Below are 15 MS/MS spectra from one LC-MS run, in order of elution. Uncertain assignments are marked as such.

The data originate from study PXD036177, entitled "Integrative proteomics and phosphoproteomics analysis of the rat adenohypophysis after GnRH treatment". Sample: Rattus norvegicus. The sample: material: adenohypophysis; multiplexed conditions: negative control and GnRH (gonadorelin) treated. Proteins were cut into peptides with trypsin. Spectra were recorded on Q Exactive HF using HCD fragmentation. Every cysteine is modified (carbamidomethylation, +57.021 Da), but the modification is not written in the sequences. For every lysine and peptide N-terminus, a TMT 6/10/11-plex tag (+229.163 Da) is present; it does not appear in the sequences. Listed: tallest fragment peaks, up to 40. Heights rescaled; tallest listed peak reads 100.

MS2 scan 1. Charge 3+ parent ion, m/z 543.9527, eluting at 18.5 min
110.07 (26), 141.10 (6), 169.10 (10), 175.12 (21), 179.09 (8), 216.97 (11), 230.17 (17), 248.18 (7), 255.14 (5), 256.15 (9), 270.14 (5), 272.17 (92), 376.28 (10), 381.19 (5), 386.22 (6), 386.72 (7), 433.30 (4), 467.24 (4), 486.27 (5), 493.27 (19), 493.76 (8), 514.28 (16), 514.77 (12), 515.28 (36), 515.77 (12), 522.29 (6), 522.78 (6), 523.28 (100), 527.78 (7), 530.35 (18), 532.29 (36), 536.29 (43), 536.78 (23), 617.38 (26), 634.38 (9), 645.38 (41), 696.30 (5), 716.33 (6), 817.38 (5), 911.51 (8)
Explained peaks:
272.17: y2
645.38: b5
532.29: b4
617.38: a5
175.12: y1
230.17: cleaved tag
514.28: b4-H2O
716.33: y8
255.14: y2-NH3
270.14: int(PAT)
817.38: y9
Peptide: TGSGIPATGGGTGDPR
Posterior probability: 0.90

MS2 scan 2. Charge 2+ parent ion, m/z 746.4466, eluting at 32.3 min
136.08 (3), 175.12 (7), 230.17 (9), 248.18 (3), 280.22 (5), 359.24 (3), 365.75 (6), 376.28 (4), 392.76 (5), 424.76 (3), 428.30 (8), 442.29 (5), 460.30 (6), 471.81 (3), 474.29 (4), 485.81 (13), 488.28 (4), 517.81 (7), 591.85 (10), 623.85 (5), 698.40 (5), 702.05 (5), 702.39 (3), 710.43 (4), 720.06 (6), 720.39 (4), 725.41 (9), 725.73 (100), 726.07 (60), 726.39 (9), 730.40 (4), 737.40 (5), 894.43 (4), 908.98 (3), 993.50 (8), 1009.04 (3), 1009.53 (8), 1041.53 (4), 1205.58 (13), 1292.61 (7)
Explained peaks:
230.17: cleaved tag
376.28: y1
Peptide: WHELLAHK
Posterior probability: 0.60
Probable co-eluting peptide: KM(ox)NVSPDVNYEELAR (3+, m/z 747.07): y1 175.12, y3 359.24, y4 488.28, y7 894.43, y8 993.50, y10 1205.58, y11 1292.61

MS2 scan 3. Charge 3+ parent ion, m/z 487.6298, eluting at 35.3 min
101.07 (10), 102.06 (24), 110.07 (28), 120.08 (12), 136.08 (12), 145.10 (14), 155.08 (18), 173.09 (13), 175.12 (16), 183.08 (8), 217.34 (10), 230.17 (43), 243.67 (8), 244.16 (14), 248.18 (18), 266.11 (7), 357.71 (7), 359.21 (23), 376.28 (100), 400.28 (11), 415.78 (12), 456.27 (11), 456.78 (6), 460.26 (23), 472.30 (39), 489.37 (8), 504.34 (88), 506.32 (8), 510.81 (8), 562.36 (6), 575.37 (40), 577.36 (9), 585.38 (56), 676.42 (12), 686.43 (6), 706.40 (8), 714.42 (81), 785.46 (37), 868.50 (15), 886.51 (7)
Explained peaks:
376.28: y1
504.34: y2
714.42: b4
585.38: b3
230.17: cleaved tag
575.37: y3
472.30: b2
785.46: b5
102.06: imm(E)
359.21: b1
155.08: int(AT-H2O)
868.50: b6-H2O
244.16: y2-NH3^2
145.10: int(AT-CO)
173.09: int(AT)
676.42: y4
101.07: imm(Q)
886.51: b6
686.43: a4
Peptide: ELLEATAQK
Posterior probability: 0.99

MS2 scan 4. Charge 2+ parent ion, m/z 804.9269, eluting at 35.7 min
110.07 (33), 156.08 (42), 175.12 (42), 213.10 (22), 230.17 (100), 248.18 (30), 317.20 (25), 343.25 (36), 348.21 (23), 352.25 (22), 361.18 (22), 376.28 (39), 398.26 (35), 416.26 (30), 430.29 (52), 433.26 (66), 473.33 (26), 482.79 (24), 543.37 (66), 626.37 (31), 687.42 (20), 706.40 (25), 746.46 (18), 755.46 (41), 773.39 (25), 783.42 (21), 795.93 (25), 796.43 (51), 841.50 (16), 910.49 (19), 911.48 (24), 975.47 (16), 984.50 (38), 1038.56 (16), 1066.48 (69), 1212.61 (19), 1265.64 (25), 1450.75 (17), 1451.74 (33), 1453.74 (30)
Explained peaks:
230.17: cleaved tag
1066.48: y9
543.37: b3
430.29: b2
175.12: y1
317.20: b1
795.93: p-H2O^2
361.18: y3
Peptide: SLLPNYTTEGER
Posterior probability: 0.90

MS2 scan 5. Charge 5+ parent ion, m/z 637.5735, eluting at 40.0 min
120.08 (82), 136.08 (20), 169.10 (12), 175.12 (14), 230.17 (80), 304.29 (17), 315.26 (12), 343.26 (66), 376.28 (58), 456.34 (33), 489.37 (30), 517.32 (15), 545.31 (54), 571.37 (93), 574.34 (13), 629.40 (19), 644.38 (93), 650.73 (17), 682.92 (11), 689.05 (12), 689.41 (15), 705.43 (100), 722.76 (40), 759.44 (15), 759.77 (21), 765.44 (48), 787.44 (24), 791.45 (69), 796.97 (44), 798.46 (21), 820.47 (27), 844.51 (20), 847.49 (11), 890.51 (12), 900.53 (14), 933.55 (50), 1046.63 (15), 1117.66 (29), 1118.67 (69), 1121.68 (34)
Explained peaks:
644.38: b4
120.08: imm(F)
230.17: cleaved tag
791.45: b5
376.28: y1
545.31: b3
765.44: y14^3
796.97: y10^2
722.76: y13^3
787.44: b10-H2O^2
798.46: y15^3
844.51: y6
136.08: imm(Y)
650.73: y11^3
517.32: a3
574.34: int(TDK)
890.51: b6
847.49: y16^3
682.92: y8^2
Peptide: ESVVFVQTDKPMYKPGQSVK
Posterior probability: 0.99

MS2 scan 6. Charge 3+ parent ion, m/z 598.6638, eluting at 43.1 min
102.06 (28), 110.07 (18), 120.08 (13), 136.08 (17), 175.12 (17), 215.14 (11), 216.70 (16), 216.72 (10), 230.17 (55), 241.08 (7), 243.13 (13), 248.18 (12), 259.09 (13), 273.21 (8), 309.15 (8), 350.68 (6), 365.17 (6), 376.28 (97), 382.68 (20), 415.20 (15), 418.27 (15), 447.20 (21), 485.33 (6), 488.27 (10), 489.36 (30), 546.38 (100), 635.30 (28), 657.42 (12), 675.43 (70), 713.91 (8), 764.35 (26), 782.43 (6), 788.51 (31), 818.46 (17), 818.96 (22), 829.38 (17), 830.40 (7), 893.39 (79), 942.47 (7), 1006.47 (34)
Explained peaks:
546.38: y3
376.28: y1
893.39: b6
675.43: y4
230.17: cleaved tag
1006.47: b7
788.51: y5
489.36: y2
635.30: b4
102.06: imm(E)
764.35: b5
259.09: int(EE)
243.13: int(EI)
657.42: y4-H2O
215.14: int(EI-CO)
488.27: b3
241.08: int(EE-H2O)
942.47: b7-CH4SO
Peptide: GNSM(ox)EEILEGLK
Posterior probability: 0.99

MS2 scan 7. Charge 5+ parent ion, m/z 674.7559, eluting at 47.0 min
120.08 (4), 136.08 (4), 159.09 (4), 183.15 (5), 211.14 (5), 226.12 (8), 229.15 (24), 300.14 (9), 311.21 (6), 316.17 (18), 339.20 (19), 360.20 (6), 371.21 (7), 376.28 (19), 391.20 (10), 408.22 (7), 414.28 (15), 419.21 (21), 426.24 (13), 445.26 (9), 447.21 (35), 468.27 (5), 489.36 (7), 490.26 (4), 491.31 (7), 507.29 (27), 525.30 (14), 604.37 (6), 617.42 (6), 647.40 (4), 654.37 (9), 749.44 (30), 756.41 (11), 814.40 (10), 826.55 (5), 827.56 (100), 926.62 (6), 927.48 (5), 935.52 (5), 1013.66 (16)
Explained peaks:
376.28: y1
756.41: b5
814.40: y4
445.26: b2
654.37: y3
491.31: y2
927.48: y5
136.08: imm(Y)
Peptide: QSPVDIDTGTAQHDPSLQPLLICYDK
Posterior probability: 0.90

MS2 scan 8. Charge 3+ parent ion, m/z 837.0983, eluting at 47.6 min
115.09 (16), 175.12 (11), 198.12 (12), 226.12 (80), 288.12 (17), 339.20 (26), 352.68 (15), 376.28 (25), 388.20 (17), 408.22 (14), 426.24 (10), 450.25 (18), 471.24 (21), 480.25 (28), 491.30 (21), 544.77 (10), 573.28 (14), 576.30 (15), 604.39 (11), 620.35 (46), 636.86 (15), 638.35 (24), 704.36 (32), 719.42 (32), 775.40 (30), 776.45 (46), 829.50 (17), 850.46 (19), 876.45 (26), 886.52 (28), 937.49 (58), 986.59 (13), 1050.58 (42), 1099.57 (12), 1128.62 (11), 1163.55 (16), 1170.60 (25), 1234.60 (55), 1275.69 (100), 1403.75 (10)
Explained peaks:
1275.69: y11
226.12: int(PQ)
937.49: y8
1234.60: b10
620.35: y5
1050.58: y9
719.42: y6
704.36: b4
775.40: b5
876.45: b6
339.20: int(PQL)
1170.60: b10-CH4SO
638.35: y11^2
850.46: y7
450.25: y3
288.12: int(TEG)
1163.55: b9
576.30: b3
1099.57: b9-CH4SO
198.12: int(PQ-CO)
175.12: y1
1403.75: y13
426.24: int(PQLS)
Peptide: M(ox)QAQATTEGAPQLSMVGLFQR
Posterior probability: 0.99

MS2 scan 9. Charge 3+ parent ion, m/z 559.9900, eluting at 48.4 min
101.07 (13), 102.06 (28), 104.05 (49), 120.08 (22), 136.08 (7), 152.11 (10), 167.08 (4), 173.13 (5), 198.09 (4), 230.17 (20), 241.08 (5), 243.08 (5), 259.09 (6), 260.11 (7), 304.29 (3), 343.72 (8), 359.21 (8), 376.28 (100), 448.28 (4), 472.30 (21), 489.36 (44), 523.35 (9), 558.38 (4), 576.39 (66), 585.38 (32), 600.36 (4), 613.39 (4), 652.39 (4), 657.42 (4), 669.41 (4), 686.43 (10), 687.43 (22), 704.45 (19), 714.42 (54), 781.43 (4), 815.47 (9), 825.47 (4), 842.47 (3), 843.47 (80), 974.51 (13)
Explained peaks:
376.28: y1
843.47: b5
576.39: y3
714.42: b4
104.05: imm(M)
489.36: y2
585.38: b3
102.06: imm(E)
687.43: y4-NH3
472.30: b2
230.17: cleaved tag
704.45: y4
974.51: b6
101.07: imm(Q)
686.43: y4-H2O
815.47: a5
343.72: y4-H2O^2
359.21: b1
260.11: int(MQ)
259.09: int(EE)
241.08: int(EE-H2O)
558.38: y3-H2O
Peptide: ELLEEMQSLK
Posterior probability: 0.99

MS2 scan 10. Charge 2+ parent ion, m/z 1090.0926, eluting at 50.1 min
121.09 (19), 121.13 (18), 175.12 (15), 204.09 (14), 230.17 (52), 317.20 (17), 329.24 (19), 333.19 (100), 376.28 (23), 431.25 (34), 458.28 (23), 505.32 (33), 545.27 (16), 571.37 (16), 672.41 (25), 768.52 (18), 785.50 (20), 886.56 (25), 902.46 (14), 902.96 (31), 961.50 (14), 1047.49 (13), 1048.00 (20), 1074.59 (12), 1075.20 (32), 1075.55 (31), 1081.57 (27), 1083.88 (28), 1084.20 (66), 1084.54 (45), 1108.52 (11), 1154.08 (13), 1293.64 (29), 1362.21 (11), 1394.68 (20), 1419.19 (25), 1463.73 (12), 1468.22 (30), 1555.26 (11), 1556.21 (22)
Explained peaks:
230.17: cleaved tag
505.32: y2
1293.64: y8
672.41: b4
458.28: b2
376.28: y1
785.50: b5
1394.68: y9
329.24: b1
571.37: b3
Peptide: VELTITPDFQWDEK
Posterior probability: 0.99

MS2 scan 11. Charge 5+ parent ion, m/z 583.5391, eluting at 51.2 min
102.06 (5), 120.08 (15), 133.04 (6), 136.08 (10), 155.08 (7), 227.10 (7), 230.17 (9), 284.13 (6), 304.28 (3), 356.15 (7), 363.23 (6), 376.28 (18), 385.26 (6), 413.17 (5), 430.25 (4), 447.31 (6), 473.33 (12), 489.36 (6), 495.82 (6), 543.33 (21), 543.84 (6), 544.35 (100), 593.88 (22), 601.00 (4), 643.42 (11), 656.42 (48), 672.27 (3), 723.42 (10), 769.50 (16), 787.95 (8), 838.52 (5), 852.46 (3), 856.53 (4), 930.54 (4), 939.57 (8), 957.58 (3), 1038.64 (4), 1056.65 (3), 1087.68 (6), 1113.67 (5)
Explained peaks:
544.35: y7^2
656.42: b4
593.88: y8^2
543.33: b3
376.28: y1
769.50: b5
120.08: imm(F)
473.33: y2
643.42: y9^2
723.42: y10^2
230.17: cleaved tag
939.57: b7-H2O
787.95: y11^2
227.10: int(PE)
356.15: int(PEE)
155.08: int(GP)
363.23: y7^3
495.82: y6^2
1087.68: y7
133.04: imm(C(cam))
284.13: int(GPE)
838.52: b6-H2O
102.06: imm(E)
413.17: int(GPEE)
1113.67: b9
601.00: y13^3
430.25: b2
856.53: b6
1038.64: b8-H2O
957.58: b7
1056.65: b8
852.46: y12^2
Peptide: AELLISTVGPEECVVPFLTRPK
Posterior probability: 0.99

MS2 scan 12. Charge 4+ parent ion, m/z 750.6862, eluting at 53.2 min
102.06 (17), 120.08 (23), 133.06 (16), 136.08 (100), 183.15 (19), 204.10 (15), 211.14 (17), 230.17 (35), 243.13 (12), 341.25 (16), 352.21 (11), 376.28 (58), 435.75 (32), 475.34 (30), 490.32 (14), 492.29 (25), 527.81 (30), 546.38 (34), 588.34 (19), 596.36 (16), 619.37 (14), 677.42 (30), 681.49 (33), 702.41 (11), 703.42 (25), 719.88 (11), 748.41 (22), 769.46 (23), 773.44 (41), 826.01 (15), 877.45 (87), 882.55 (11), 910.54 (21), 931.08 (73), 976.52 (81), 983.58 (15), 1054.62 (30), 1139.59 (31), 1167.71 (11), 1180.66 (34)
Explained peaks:
136.08: imm(Y)
877.45: b5
976.52: b6
931.08: y13^2
376.28: y1
230.17: cleaved tag
1180.66: y9
546.38: y3
681.49: int(PLLK)
1139.59: b7
475.34: y2
677.42: y4
769.46: y10^2
120.08: imm(F)
748.41: b4
910.54: b11^2
183.15: int(PL-CO)
102.06: imm(E)
211.14: int(PL)
826.01: y11^2
490.32: b2
619.37: b3
243.13: int(LE)
882.55: y12^2
Peptide: FLEEEVYPLLKPYGSVMAVK
Posterior probability: 0.99

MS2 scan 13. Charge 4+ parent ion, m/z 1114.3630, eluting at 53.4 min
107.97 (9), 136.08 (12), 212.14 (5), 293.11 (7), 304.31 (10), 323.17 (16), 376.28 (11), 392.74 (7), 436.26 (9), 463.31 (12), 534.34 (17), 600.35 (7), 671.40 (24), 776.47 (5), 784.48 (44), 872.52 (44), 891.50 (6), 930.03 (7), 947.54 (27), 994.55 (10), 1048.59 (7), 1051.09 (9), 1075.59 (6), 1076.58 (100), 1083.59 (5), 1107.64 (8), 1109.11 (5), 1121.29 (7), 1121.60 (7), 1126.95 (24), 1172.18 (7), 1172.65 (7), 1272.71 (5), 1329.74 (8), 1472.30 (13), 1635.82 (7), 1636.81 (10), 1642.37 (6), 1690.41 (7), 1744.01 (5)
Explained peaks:
1076.58: b8
784.48: b6
872.52: y12^2
947.54: b7
671.40: b5
1126.95: y27^3
534.34: y3
323.17: int(PPQ)
1472.30: y23^2
136.08: imm(Y)
463.31: y2
376.28: y1
994.55: y14^2
1051.09: y15^2
436.26: int(PPQI)
1107.64: y16^2
1048.59: a8
600.35: b4
930.03: y13^2
293.11: int(YE)
891.50: y6
776.47: y5
Peptide: AEVAAIYEPPQIGTQNSLELLEDPKAEVVDEIASK
Posterior probability: 0.99

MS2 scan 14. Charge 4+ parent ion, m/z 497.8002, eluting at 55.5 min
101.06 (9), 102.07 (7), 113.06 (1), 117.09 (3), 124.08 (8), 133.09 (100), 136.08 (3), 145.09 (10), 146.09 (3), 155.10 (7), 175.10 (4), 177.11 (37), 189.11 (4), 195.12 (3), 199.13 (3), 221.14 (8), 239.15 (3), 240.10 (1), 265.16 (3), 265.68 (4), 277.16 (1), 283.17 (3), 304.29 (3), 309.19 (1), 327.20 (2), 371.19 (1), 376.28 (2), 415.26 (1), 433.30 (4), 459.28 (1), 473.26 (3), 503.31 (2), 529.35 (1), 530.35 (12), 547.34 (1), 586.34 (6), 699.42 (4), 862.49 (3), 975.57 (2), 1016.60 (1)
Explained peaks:
530.35: y3
586.34: b3
699.42: b4
265.68: y3^2
433.30: y2
136.08: imm(Y)
862.49: b5
473.26: b2
376.28: y1
975.57: b6
Peptide: DQLIYLLEQLPGK
Posterior probability: 0.99

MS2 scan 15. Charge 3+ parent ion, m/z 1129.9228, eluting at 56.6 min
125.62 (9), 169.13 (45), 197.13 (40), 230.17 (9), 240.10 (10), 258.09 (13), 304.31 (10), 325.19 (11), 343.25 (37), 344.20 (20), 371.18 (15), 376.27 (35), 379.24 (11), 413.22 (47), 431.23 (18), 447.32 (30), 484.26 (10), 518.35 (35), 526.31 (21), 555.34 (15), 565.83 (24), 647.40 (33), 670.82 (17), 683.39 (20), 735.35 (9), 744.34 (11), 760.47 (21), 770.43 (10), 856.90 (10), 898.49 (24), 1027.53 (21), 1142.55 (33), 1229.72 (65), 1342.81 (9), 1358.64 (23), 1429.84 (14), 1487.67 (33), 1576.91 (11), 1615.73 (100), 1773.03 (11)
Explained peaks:
1615.73: b12
1229.72: y9
169.13: int(PV-CO)
197.13: int(PV)
343.25: b1
376.27: y1
518.35: y3
647.40: y4
1142.55: b8
1487.67: b11
447.32: y2
565.83: y8^2
898.49: b6
1358.64: b10
760.47: y5
1027.53: b7
344.20: int(PVF)
683.39: b4
431.23: int(PVFS)
371.18: int(PCI)
555.34: b3
1429.84: y11
258.09: int(PC)
1576.91: y12
1773.03: y14
325.19: int(QPV)
770.43: b5
484.26: int(PCIL)
1342.81: y10
230.17: cleaved tag
Peptide: LPDQSQEDSEEQPVFSIVPCILEAAK
Posterior probability: 0.99